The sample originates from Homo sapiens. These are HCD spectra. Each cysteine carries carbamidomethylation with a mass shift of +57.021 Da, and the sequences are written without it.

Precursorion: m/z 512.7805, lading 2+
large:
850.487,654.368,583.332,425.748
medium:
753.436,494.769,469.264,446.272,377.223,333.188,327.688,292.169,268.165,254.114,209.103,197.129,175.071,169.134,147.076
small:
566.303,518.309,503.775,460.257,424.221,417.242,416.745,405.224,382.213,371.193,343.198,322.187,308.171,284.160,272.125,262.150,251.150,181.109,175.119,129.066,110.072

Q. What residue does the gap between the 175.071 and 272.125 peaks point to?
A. The gap amounts to 97.054; the matching residue is proline (P) at residue mass 97.053.

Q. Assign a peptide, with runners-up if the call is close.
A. SSPVAHLASR (high)

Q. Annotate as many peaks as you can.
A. 110.072: imm. H, 147.076: a2, 169.134: PV-CO internal, 175.071: b2, 175.119: y1, 181.109: AH-CO internal, 197.129: PV internal, 209.103: AH internal, 251.150: HL internal, 254.114: b3-H2O, 262.150: y2, 268.165: PVA internal, 272.125: b3, 284.160: SPV internal, 292.169: y5++, 308.171: VAH internal, 322.187: AHL internal, 327.688: y6++, 333.188: y3, 343.198: a4, 371.193: b4, 377.223: y7++, 405.224: PVAH internal, 416.745: y8-H2O++, 424.221: b5-H2O, 425.748: y8++, 446.272: y4, 460.257: y9-H2O++, 469.264: y9++, 503.775: parent-H2O++, 518.309: PVAHL internal, 566.303: y5-NH3, 583.332: y5, 654.368: y6, 753.436: y7, 850.487: y8

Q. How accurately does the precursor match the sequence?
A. With a calculated m/z of 512.7803, the error comes to +0.3 ppm.

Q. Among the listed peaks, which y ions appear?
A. y1, y2, y3, y4, y5, y6, y7, y8 and y9.

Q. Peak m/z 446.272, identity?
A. The ion observed at m/z 446.272 is y4. It represents the last 4 residues (LASR), charge 1+.